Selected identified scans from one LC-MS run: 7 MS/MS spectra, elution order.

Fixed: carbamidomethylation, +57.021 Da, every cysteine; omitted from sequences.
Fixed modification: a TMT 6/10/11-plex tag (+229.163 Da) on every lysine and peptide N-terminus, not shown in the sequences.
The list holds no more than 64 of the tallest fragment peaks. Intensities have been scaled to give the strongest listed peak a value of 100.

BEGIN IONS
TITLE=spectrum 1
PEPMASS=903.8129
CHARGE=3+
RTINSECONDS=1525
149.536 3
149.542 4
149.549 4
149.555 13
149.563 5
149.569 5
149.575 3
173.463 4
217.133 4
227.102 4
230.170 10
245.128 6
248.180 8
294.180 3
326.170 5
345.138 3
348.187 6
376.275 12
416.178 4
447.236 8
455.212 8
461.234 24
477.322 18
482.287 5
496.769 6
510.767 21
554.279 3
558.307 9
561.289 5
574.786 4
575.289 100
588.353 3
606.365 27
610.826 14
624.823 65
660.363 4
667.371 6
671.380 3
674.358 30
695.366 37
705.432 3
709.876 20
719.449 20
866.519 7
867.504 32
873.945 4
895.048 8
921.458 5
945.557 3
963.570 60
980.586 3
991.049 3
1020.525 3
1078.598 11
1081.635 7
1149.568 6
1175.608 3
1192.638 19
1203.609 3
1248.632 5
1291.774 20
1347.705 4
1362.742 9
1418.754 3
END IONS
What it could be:
1) AQEHPEVEVVAVNDPFIETK	fairly high, 90%
Chemical formula: C116[13C]8H195N27[15N]2O38
Mass error: -9.5 ppm
Bond coverage: 16 of 19
Peak labels:
mz,ion
575.289,b8(2+)
624.823,b9(2+)
963.570,y6
695.366,b4
674.358,b10(2+)
606.365,y3
461.234,b6(2+)
510.767,b7(2+)
709.876,b11(2+)
719.449,y4
1192.638,y8
477.322,y2
376.275,y1
1078.598,y7
230.170,cleaved tag
558.307,b3
1362.742,y10
455.212,int. PEVE
866.519,y5
667.371,a4
245.128,int. PF
1149.568,b8
348.187,b4(2+)
1248.632,b9
921.458,b6
482.287,y6(2+)
326.170,int. PEV
227.102,int. PE
1347.705,b10
873.945,b14(2+)
217.133,int. PF-CO
1418.754,b11
1175.608,y8-NH3
554.279,int. PEVEV
1020.525,b7
588.353,y3-H2O
945.557,y6-H2O

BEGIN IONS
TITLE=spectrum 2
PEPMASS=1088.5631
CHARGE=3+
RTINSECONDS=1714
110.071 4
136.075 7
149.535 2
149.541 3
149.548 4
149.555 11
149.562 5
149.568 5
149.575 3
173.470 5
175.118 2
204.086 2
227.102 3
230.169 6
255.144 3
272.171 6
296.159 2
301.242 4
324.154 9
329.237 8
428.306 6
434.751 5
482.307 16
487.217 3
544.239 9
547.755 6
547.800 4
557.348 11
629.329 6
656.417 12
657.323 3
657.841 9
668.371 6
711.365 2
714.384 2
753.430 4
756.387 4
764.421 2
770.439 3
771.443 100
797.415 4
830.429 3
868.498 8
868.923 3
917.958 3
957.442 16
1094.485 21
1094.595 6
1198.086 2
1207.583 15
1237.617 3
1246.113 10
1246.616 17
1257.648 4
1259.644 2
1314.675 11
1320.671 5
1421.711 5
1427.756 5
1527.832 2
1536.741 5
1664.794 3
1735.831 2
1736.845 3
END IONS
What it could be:
1) VVEVDPPEYGIVAQDTIIHCEGEPIPR isolated at M+2	high, 99%
Chemical formula: C142[13C]4H230N35[15N]O46S
Bond coverage: 23 of 26
Peak labels:
mz,ion
771.443,b5
1246.616,y22(2+) isotope
482.307,y4
957.442,y8
1207.583,y10
656.417,b4
557.348,b3
1314.675,b10
1246.113,y22(2+)
544.239,int. PPEYG
324.154,int. PPE
329.237,b1
868.498,b6
136.075,imm Y
547.755,y9(2+)
230.169,cleaved tag
1094.595,b8
668.371,y6
272.171,y2
428.306,b2
1320.671,y11
1421.711,y12
1536.741,y13
1427.756,b11
797.415,y7
1257.648,b9
753.430,b5-H2O
301.242,a1
110.071,imm H
255.144,y2-NH3
657.323,int. PPEYGI
1736.845,y15 isotope
487.217,int. PPEY
1664.794,y14
917.958,y16(2+)
227.102,int. PE
1735.831,y15
175.118,y1
711.365,y12(2+)

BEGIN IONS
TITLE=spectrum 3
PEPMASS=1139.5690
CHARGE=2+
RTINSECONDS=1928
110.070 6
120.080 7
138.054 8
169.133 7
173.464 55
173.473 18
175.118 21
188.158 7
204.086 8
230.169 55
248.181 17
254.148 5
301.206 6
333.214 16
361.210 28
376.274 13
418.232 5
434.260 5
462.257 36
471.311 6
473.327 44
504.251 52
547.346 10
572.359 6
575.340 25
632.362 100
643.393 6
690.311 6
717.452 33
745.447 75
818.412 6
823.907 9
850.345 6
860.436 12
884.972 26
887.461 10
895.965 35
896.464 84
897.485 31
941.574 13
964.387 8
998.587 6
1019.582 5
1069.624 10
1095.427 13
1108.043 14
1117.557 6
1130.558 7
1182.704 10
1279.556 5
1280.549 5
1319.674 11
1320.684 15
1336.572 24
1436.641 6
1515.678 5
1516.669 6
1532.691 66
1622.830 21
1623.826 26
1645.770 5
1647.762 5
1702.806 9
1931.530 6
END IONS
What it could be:
1) MTLGLPVGAIMNCADNSGAR isolated at M+1	high, 99%
Chemical formula: C91[13C]4H162N27[15N]O30S3
Bond coverage: 14 of 19
Peak labels:
mz,ion
632.362,b4
745.447,b5
1532.691,y15
230.169,cleaved tag
504.251,y5
462.257,b2
717.452,a5
361.210,b1
575.340,b3
1336.572,y13
175.118,y1
333.214,a1
1095.427,y10
941.574,b7
547.346,a3
1182.704,b10
1069.624,b9
1702.806,y17
964.387,y9
1130.558,precursor-NH3(2+)
850.345,y8
690.311,y7
998.587,b8
434.260,a2
254.148,int. PVG
1280.549,y12 isotope
1279.556,y12
1645.770,y16

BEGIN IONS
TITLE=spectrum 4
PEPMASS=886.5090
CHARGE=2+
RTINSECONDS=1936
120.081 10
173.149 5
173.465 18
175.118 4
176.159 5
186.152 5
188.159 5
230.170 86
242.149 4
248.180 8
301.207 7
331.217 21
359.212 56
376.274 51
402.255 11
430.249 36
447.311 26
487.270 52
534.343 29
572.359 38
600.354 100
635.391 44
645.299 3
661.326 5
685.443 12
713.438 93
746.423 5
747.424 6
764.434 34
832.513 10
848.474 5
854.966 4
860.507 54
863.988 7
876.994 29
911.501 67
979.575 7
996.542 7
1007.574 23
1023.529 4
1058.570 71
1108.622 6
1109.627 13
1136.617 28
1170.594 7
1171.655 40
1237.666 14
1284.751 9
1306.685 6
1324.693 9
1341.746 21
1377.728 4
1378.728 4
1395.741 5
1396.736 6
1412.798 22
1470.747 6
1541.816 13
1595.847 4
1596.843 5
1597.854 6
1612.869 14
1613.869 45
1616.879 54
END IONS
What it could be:
1) EAGLLFFETSAK isolated at M+1	high, 99%
Chemical formula: C77[13C]8H133N15[15N]2O23
Bond coverage: 11 of 11
Peak labels:
mz,ion
600.354,b4
713.438,b5
230.170,cleaved tag
1058.570,y7
911.501,y6
359.212,b1
860.507,b6
487.270,b3
376.274,y1
635.391,y4
1171.655,y8
572.359,a4
430.249,b2
764.434,y5
534.343,y3
876.994,precursor-H2O(2+)
1136.617,b8
447.311,y2
1007.574,b7
1412.798,y11
331.217,a1
1237.666,b9
1109.627,a8 isotope
685.443,a5
402.255,a2
832.513,a6
120.081,imm F
1324.693,b10
979.575,a7
1306.685,b10-H2O
1396.736,b11 isotope
1108.622,a8
747.424,y5-H2O isotope
746.423,y5-H2O
1395.741,b11
1378.728,b11-H2O isotope
1377.728,b11-H2O
242.149,int. AGL

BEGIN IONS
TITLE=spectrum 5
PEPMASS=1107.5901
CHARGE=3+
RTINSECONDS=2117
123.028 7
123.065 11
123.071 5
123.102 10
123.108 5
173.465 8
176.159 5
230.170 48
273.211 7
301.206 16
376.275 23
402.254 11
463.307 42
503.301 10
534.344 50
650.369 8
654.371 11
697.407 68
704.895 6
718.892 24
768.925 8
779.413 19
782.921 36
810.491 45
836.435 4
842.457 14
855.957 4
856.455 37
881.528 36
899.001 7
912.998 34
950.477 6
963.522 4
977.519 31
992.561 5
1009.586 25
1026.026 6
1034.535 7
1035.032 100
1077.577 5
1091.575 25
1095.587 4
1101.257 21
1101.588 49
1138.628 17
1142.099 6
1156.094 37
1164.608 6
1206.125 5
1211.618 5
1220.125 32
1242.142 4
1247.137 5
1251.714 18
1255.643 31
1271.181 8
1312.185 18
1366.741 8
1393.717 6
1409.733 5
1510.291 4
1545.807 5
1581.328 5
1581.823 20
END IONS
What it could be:
1) ATTFEGNKEQFLEDLEQALYASK isolated at M+1	high, 99%
Chemical formula: C141[13C]12H238N31[15N]3O47
Bond coverage: 22 of 22
Peak labels:
mz,ion
1035.032,b14(2+)
697.407,y4
534.344,y3
1101.588,precursor-NH3(3+)
230.170,cleaved tag
810.491,y5
463.307,y2
856.455,b11(2+)
1156.094,b16(2+)
782.921,b10(2+)
881.528,y6
912.998,b12(2+)
1220.125,b17(2+)
977.519,b13(2+)
1255.643,b18(2+)
1091.575,b15(2+)
1009.586,y7
718.892,b9(2+)
376.275,y1
1101.257,precursor-H2O(3+)
779.413,b5
1312.185,b19(2+)
1251.714,y9
1138.628,y8
301.206,b1
402.254,b2
654.371,b8(2+)
503.301,b3
1271.181,y18(2+)
650.369,b4
1366.741,y10
273.211,a1
1393.717,b20(2+)
950.477,b7
1026.026,b14-H2O(2+)
1211.618,b17-NH3(2+)
992.561,y7-NH3
1247.137,b18-NH3(2+)
836.435,b6
1510.291,y22(2+)

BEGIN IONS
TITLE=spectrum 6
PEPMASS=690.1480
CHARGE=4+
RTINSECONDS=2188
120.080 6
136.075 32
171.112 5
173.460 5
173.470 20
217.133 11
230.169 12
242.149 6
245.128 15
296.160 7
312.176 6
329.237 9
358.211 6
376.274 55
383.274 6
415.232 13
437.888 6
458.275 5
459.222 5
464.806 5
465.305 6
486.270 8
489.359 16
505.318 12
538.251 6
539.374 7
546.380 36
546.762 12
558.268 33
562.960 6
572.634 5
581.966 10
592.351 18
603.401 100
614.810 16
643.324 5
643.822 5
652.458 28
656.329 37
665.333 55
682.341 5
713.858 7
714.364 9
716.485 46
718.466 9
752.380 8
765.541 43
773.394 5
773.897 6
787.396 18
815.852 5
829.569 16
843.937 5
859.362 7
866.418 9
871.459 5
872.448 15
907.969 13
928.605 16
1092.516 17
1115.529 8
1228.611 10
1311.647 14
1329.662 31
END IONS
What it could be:
1) AHANFTEN(+0.98)LTPFLGALLIGGLK isolated at M+1	fairly high, 90%
Chemical formula: C123[13C]8H208N28[15N]2O34
Bond coverage: 16 of 21
Peak labels:
mz,ion
603.401,y4
376.274,y1
665.333,b10(2+)
716.485,y5
656.329,b10-H2O(2+)
546.380,y3
558.268,b8(2+)
1329.662,b10
787.396,b12(2+)
489.359,y2
614.810,b9(2+)
829.569,y6
872.448,b14(2+)
245.128,int. PF
1311.647,b10-H2O
907.969,b15(2+)
415.232,int. PFLG
230.169,cleaved tag
217.133,int. PF-CO
1228.611,b9
714.364,b11(2+) isotope
486.270,int. PFLGA
1115.529,b8
713.858,b11(2+)
358.211,int. PFL
120.080,imm F
312.176,b4(2+)
242.149,int. LGA
171.112,int. LG
871.459,b6
843.937,b13(2+)

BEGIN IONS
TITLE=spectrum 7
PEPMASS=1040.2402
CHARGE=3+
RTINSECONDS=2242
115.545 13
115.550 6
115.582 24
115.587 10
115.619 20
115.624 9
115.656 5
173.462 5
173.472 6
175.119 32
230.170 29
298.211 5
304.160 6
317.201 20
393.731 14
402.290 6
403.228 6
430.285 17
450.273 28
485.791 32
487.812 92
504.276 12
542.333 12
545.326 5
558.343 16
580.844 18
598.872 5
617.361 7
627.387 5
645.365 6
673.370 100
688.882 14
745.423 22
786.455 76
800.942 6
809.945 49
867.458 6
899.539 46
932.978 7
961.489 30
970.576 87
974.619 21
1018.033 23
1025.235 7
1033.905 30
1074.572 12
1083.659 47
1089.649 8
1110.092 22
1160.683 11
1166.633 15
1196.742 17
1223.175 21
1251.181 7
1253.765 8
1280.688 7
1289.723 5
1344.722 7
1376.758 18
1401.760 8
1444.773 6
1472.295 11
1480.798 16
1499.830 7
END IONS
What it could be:
1) SLQDIIAILGMDELSEADKLTVER isolated at M+1	high, 99%
Chemical formula: C130[13C]8H235N31[15N]2O45S
Bond coverage: 23 of 23
Peak labels:
mz,ion
673.370,b4
487.812,y6(2+)
970.576,b7
786.455,b5
809.945,y12(2+)
1083.659,b8
899.539,b6
175.119,y1
1033.905,precursor-H2O(3+)
961.489,y15(2+)
230.170,cleaved tag
1018.033,y16(2+)
745.423,y11(2+)
1110.092,y18(2+)
974.619,y6
1223.175,y20(2+)
317.201,b1
580.844,y8(2+)
1376.758,y10
1196.742,b9
430.285,b2
558.343,b3
1166.633,y19(2+)
688.882,y10(2+)
1074.572,y17(2+)
504.276,y4
1472.295,b23(2+)
1160.683,y8
1089.649,y7
1253.765,b10
932.978,y14(2+)
1251.181,b19(2+)
1344.722,y22(2+)
617.361,y5
1499.830,b12
1280.688,y21(2+)
402.290,a2
403.228,y3
867.458,y13(2+)
800.942,y12-H2O(2+)
304.160,y2
645.365,y9(2+)
545.326,y7(2+)
1289.723,y9
298.211,int. IIA

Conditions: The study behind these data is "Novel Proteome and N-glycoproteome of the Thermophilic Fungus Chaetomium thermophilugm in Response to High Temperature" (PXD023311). The sample analysed here came from Thermochaetoides thermophila. Enzymatic digestion was performed using trypsin. Spectra were acquired by HCD fragmentation; the instrument was Q Exactive Plus.